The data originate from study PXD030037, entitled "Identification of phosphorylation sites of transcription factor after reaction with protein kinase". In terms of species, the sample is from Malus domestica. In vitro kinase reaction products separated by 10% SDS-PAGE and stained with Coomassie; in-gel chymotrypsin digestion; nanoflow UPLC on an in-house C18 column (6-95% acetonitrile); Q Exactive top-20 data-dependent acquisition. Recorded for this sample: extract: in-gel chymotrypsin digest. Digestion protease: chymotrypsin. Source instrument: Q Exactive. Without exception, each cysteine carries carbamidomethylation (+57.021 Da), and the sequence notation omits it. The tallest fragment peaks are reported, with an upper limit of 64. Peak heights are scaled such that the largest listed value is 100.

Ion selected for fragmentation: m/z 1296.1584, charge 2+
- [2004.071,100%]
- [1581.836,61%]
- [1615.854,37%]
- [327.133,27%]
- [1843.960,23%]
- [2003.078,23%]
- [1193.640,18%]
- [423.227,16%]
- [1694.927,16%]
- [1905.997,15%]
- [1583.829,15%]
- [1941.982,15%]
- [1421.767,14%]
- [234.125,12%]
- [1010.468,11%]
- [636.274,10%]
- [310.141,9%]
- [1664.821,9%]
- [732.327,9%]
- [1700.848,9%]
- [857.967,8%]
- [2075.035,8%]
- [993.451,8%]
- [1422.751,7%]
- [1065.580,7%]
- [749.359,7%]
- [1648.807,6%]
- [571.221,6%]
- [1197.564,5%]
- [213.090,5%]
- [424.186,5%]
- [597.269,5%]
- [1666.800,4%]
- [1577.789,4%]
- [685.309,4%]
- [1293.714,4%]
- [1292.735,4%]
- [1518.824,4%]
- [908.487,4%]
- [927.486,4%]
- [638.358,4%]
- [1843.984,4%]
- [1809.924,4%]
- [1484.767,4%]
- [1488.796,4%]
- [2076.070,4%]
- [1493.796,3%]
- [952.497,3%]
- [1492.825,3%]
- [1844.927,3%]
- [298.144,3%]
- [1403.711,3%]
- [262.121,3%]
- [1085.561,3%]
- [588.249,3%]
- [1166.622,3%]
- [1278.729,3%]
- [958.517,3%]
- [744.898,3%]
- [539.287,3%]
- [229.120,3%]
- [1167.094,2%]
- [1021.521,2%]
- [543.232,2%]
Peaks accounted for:
927.486  y_9
1484.767  y_15
1581.836  y_16 +P
1694.927  y_17 +I
2004.071  y_20 +PPD
262.121  b_2 +NF
588.249  b_5 +PDN
685.309  b_6 +P
1010.468  b_9 +PDI
1577.789  b_15
1664.821  b_16 +S
2075.035  b_20
571.221  b_5-NH3
993.451  b_9-NH3
234.125  a_2
298.144  internal PAE
310.141  internal PPD
327.133  internal PDN
423.227  internal PPDI
424.186  internal PDNP
539.287  internal PAEIQ
638.358  internal PAEIQV
Interpretation: NFPDNPPDIPGGRSLSPAEIQVEAA (fairly high)
Modifications: none
Theoretical neutral mass: 2590.2663 Da
Backbone bonds with an ion: 9 of 24
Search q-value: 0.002
Neutral mass: 2590.302 Da
Peptide ends: one end was not made by the enzyme